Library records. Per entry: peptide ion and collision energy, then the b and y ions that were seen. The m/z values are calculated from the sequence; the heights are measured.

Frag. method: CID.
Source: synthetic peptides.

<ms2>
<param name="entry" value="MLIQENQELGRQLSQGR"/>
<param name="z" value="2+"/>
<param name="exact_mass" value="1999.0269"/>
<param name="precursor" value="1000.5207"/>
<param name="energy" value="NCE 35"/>
<peak_mz>358.216 360.199 447.231 451.252 486.274 507.794 560.315 572.315 615.317 636.344 688.374 693.366 720.867 729.360 757.887 777.409 844.475 857.419 878.458 901.496 913.465 935.000 986.461 1014.580 1099.545 1143.623 1156.567 1271.682 1312.668 1385.724 1440.726 1514.767 1553.810 1640.842 1642.826 1768.901 1825.922</peak_mz>
<i>2 5 24 4 7 6 23 1 28 13 34 100 4 7 12 1 6 12 19 8 11 13 29 27 3 5 2 3 25 1 9 1 19 6 2 4 12</i>
<assignment>"b3" "y3" "y4" "y8++" "b4" "y9++" "y5" "y10++" "b5" "y11++" "y6" "y12++" "b12++" "b6" "y13++" "b13++" "y7" "b7" "y15++" "y8" "b16++" "y16++" "b8" "y9" "b9" "y10" "b10" "y11" "b11" "y12" "b12" "y13" "b13" "b14" "y14" "b15" "b16"</assignment>
</ms2>

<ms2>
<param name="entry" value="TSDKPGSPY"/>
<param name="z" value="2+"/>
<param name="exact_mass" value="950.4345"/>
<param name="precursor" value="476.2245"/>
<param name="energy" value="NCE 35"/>
<peak_mz>182.081 189.087 265.134 279.134 304.114 337.161 366.166 382.185 385.688 423.187 425.701 432.209 520.240 529.262 586.283 648.335 673.315 763.362 770.368 850.394</peak_mz>
<i>3 17 1 100 4 1 2 1 19 1 3 7 18 1 2 9 95 59 2 5</i>
<assignment>"y1" "b2" "b5++" "y2" "b3" "b7++" "y3" "y7++" "b8++" "y4" "y8++" "b4" "y5" "b5" "b6" "y6" "b7" "y7" "b8" "y8"</assignment>
</ms2>

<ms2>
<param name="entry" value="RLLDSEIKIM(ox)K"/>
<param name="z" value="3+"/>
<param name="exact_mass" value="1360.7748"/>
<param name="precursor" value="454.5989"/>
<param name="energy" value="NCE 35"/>
<peak_mz>135.600 147.113 204.120 268.167 270.192 294.148 324.709 357.693 383.277 389.231 407.232 414.235 432.747 478.282 490.260 498.303 535.327 546.802 585.336 603.344 608.342 648.411 714.378 777.454 827.462 864.486 955.557 979.513 1068.641 1092.597</peak_mz>
<i>1 3 1 1 1 2 23 2 3 3 10 1 100 1 1 43 14 1 9 1 7 9 30 1 7 1 1 1 1 1</i>
<assignment>"b2++" "y1" "y3++" "y4++" "b2" "y2" "y5++" "b6++" "b3" "y6++" "y3" "b7++" "y7++" "b8++" "y8++" "b4" "y4" "y9++" "b5" "y10++" "b10++" "y5" "b6" "y6" "b7" "y7" "b8" "y8" "b9" "y9"</assignment>
</ms2>

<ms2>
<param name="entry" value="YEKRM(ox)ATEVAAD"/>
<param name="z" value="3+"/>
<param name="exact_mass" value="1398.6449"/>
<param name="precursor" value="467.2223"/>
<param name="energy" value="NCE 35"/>
<peak_mz>134.045 205.082 211.108 276.119 293.113 375.187 398.195 448.718 490.229 504.230 513.240 554.277 562.774 577.309 598.292 605.278 633.811 676.315 724.345</peak_mz>
<i>1 4 1 1 1 1 1 1 1 1 1 1 6 1 39 1 100 1 1</i>
<assignment>"y1" "y2" "b3++" "y3" "b2" "y4" "b6++" "b7++" "y9++" "y5" "b8++" "y10++" "b9++" "b4" "b10++" "y6" "b11++" "y7" "b5"</assignment>
</ms2>

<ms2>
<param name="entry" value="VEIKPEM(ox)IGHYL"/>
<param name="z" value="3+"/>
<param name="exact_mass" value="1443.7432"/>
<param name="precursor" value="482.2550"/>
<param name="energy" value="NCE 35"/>
<peak_mz>229.118 245.126 284.179 295.165 301.668 342.202 348.700 375.186 422.218 432.224 470.297 488.234 489.246 507.270 552.281 567.350 575.800 602.330 608.823 657.332 673.345 696.393 749.365 843.428 878.408 956.512 975.460 1013.534 1103.555</peak_mz>
<i>26 1 1 2 1 1 1 2 3 1 2 2 2 1 16 1 7 4 100 4 36 1 1 1 1 1 10 1 1</i>
<assignment>"b2" "y4++" "b5++" "y2" "y5++" "b3" "b6++" "y6++" "b7++" "y3" "b4" "y8++" "y4" "b9++" "y9++" "b5" "b10++" "y5" "y10++" "b11++" "y11++" "b6" "y6" "b7" "y7" "b8" "y8" "b9" "y9"</assignment>
</ms2>

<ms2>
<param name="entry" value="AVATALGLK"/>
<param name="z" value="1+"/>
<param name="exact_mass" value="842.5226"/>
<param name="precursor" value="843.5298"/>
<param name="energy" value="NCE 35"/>
<peak_mz>242.150 260.197 317.218 343.198 414.235 430.302 501.340 527.319 584.340 602.387 673.424 697.424 772.493</peak_mz>
<i>3 1 26 12 22 56 51 30 64 40 50 100 11</i>
<assignment>"b3" "y2" "y3" "b4" "b5" "y4" "y5" "b6" "b7" "y6" "y7" "b8" "y8"</assignment>
</ms2>

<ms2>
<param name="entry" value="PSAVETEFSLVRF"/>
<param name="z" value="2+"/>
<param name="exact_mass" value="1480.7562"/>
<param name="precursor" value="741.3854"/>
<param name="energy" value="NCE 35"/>
<peak_mz>256.129 322.187 355.198 421.256 449.245 484.240 499.769 534.340 564.290 585.288 613.824 621.372 658.846 714.330 768.440 861.399 897.483 948.431 998.531 1061.515 1127.573 1160.583 1226.642 1297.679 1316.684 1384.711</peak_mz>
<i>6 15 9 9 1 10 1 10 1 4 1 23 100 8 30 7 18 4 39 5 41 10 12 10 1 4</i>
<assignment>"b3" "y2" "b4" "y3" "y7++" "b5" "y8++" "y4" "y9++" "b6" "y10++" "y5" "b12++" "b7" "y6" "b8" "y7" "b9" "y8" "b10" "y9" "b11" "y10" "y11" "b12" "y12"</assignment>
</ms2>

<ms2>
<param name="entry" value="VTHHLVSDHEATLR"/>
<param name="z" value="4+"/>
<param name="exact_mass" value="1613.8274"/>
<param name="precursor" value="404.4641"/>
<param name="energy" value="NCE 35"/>
<peak_mz>159.085 175.119 195.129 196.780 201.123 230.648 238.124 281.144 288.203 294.666 295.169 297.156 310.154 338.182 342.842 343.177 344.200 363.698 380.872 385.856 389.251 409.535 421.212 426.558 443.218 445.230 460.288 464.728 472.244 475.241 505.927 513.759 514.262 570.804 578.281 588.325 589.330 613.799 639.333 664.323 687.394 707.863 726.389 774.426 841.416 889.453 928.448 1027.517</peak_mz>
<i>1 4 1 1 5 1 1 5 2 3 2 1 1 1 8 8 6 9 3 1 9 2 3 9 1 3 16 24 100 4 100 6 24 7 1 2 6 1 17 1 1 1 1 1 1 1 1 1</i>
<assignment>"b4+++" "y1" "y3++" "b5+++" "b2" "y4++" "b4++" "y7+++" "y2" "b5++" "y5++" "b8+++" "y8+++" "b3" "b9+++" "y9+++" "b6++" "y6++" "y10+++" "b10+++" "y3" "b11+++" "y7++" "y11+++" "b12+++" "b8++" "y4" "y8++" "y12+++" "b4" "y13+++" "b9++" "y9++" "y10++" "b10++" "b5" "y5" "b11++" "y11++" "b12++" "b6" "y12++" "y6" "b7" "y7" "b8" "y8" "y9"</assignment>
</ms2>

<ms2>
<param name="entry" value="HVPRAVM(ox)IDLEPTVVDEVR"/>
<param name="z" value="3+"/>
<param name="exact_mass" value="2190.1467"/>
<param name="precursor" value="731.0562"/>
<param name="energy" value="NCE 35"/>
<peak_mz>237.135 274.187 281.166 309.166 334.187 403.230 404.218 409.224 457.751 460.760 490.288 518.257 518.274 522.272 561.326 574.816 578.814 617.325 636.328 639.337 660.394 687.864 692.870 716.394 738.387 766.387 787.922 807.429 817.441 837.456 851.440 894.969 914.494 920.513 929.491 1009.025 1027.551 1035.540 1043.537 1148.625 1156.621 1271.648 1277.667 1384.732 1531.767</peak_mz>
<i>16 4 1 1 1 6 5 2 34 5 1 38 38 3 3 32 1 24 3 100 10 17 5 16 2 1 7 5 10 6 1 3 94 3 6 6 9 6 17 5 10 2 20 1 1</i>
<assignment>"b2" "y2" "b5++" "y5++" "b3" "y3" "b7++" "y7++" "y8++" "b8++" "b4" "y4" "b9++" "y9++" "b5" "b10++" "y10++" "y5" "y11++" "b11++" "b6" "b12++" "y12++" "y6" "b13++" "y13++" "b14++" "b7" "y7" "b15++" "y15++" "b16++" "y8" "b8" "y16++" "b18++" "y18++" "b9" "y9" "b10" "y10" "y11" "b11" "y12" "y13"</assignment>
</ms2>

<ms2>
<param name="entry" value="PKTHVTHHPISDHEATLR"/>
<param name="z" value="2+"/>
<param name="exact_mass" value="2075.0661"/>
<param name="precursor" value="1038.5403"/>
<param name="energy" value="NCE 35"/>
<peak_mz>288.203 327.203 389.251 460.288 464.262 521.270 563.330 569.796 589.330 618.336 638.326 664.378 706.855 726.389 744.379 757.379 801.437 806.913 808.900 841.416 844.419 875.443 894.942 925.966 928.448 938.495 951.484 990.014 1041.532 1138.585 1148.632 1235.664 1275.644 1350.691 1412.703 1487.750 1513.751 1612.819 1616.793 1687.830 1749.878 1788.878 1850.926 1901.962</peak_mz>
<i>1 1 1 10 2 1 7 1 3 1 1 6 1 84 1 4 23 3 1 4 1 19 4 24 10 61 1 28 1 100 6 2 50 60 20 2 28 6 5 2 1 1 1 3</i>
<assignment>"y2" "b3" "y3" "y4" "b4" "y9++" "b5" "y10++" "y5" "b11++" "y11++" "b6" "y12++" "y6" "b13++" "y13++" "b7" "y14++" "b14++" "y7" "b15++" "y15++" "b16++" "y16++" "y8" "b8" "b17++" "y17++" "y9" "y10" "b10" "b11" "y11" "b12" "y12" "b13" "y13" "y14" "b14" "b15" "y15" "b16" "y16" "b17"</assignment>
</ms2>

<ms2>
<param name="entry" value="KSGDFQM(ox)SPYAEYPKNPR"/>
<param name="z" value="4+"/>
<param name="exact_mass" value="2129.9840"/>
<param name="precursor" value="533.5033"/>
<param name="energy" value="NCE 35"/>
<peak_mz>172.108 175.119 216.134 257.658 258.813 268.129 272.172 273.156 301.828 306.185 325.507 332.158 379.861 386.215 387.716 388.183 405.676 412.212 441.223 449.192 452.238 487.756 497.719 514.310 535.251 569.288 581.943 611.362 614.769 617.814 620.286 620.614 639.293 661.330 663.310 679.290 734.848 760.822 774.426 798.877 809.348 810.345 897.377 903.468 958.436 974.505 1137.569</peak_mz>
<i>1 1 1 1 1 1 1 1 1 1 1 7 1 1 12 12 24 27 12 24 1 3 1 1 2 7 3 1 1 100 1 1 1 54 14 1 35 1 1 1 1 2 3 1 1 1 1</i>
<assignment>"y4+++" "y1" "b2" "y4++" "y6+++" "b5++" "y2" "b3" "y7+++" "y5++" "y8+++" "b6++" "y9+++" "y3" "y6++" "b4" "b7++" "y10+++" "y11+++" "b8++" "y7++" "y8++" "b9++" "y4" "b5" "y9++" "y14+++" "y5" "b11++" "y10++" "y15+++" "b16+++" "y16+++" "y11++" "b6" "b12++" "y12++" "b13++" "y6" "y13++" "b14++" "b7" "b8" "y7" "y16++" "y8" "y9"</assignment>
</ms2>

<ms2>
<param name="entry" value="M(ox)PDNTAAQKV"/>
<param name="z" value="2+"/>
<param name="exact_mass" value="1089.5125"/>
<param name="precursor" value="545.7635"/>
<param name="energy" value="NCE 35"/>
<peak_mz>245.095 246.181 309.184 360.122 366.206 374.240 445.277 472.246 474.165 516.314 575.213 617.362 646.250 717.287 731.405 845.346 846.432 943.484 973.441</peak_mz>
<i>26 81 1 15 1 34 79 24 37 48 15 27 37 37 52 96 100 24 5</i>
<assignment>"b2" "y2" "y6++" "b3" "y7++" "y3" "y4" "y9++" "b4" "y5" "b5" "y6" "b6" "b7" "y7" "b8" "y8" "y9" "b9"</assignment>
</ms2>

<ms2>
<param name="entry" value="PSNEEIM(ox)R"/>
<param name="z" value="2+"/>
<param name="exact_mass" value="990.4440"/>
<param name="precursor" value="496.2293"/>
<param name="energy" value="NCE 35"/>
<peak_mz>175.119 185.092 299.135 322.154 347.165 404.187 428.178 435.238 447.703 557.220 564.281 670.304 693.324 807.367 817.340 894.399</peak_mz>
<i>58 35 18 33 3 27 44 65 86 39 66 77 43 100 30 45</i>
<assignment>"y1" "b2" "b3" "y2" "y5++" "y6++" "b4" "y3" "y7++" "b5" "y4" "b6" "y5" "y6" "b7" "y7"</assignment>
</ms2>